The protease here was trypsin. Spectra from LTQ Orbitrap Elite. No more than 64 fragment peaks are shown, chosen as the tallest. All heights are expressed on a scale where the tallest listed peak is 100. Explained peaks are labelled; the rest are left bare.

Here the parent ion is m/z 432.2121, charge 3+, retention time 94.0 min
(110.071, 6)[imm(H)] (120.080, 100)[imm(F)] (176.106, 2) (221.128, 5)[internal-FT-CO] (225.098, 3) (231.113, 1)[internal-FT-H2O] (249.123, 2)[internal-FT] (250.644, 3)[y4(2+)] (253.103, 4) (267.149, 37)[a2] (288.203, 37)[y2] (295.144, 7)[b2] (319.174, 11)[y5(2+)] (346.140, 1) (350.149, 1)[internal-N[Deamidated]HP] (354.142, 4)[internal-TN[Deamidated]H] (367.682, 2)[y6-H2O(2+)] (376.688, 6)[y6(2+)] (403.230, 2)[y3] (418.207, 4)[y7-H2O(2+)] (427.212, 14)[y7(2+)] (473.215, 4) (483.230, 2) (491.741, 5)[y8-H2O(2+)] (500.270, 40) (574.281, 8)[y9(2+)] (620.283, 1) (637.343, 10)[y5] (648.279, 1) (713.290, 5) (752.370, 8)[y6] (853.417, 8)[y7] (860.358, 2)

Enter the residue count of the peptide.
It has 10 residues.

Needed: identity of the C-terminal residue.
Arginine, i.e. R.

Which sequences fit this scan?
- FFFTN[Deamidated]HPDLR - 0.99